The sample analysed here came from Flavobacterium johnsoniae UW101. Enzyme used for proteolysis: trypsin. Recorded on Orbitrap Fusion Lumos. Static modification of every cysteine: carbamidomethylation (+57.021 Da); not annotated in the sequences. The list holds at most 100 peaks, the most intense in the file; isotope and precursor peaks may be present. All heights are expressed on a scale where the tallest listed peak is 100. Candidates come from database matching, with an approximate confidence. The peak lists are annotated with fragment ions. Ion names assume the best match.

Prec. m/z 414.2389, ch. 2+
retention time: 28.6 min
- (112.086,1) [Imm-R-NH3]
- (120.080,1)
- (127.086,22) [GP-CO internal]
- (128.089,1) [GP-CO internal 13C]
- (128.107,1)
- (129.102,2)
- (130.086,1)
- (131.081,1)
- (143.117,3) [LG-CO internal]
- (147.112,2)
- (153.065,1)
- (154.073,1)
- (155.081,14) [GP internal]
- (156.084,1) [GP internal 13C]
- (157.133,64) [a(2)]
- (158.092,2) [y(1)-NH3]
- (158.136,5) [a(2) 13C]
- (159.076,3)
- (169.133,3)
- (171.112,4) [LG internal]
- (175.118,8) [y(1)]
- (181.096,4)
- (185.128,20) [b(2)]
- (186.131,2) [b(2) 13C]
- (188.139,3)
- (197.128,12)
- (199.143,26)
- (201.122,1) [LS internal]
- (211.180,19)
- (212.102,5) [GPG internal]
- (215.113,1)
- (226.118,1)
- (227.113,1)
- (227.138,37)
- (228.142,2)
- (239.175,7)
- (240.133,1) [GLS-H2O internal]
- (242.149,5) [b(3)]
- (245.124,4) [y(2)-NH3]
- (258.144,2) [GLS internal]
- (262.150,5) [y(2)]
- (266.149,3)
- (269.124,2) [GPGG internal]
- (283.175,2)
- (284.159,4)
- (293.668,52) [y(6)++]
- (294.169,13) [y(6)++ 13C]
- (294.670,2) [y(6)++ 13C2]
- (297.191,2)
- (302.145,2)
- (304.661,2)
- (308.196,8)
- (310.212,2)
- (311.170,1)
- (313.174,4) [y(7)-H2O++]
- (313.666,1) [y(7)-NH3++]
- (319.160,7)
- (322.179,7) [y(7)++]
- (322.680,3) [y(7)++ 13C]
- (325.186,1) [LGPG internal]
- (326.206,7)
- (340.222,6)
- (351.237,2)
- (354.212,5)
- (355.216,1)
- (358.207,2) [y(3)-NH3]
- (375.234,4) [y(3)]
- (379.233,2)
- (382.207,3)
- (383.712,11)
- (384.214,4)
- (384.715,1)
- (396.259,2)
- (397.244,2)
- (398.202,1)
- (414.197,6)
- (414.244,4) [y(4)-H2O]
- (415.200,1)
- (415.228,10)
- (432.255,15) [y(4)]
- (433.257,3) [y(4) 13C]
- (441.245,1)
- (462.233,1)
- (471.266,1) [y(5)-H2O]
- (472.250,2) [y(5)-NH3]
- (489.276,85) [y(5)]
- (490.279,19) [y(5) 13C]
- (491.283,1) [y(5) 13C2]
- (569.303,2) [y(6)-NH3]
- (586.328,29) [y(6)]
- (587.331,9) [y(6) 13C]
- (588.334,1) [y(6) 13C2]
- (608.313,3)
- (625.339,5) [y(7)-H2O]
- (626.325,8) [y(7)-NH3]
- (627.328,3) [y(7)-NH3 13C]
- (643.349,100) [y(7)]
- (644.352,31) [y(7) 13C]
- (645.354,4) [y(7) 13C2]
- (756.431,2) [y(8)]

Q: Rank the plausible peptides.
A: ALGPGGLSR
Est. probability: 0.99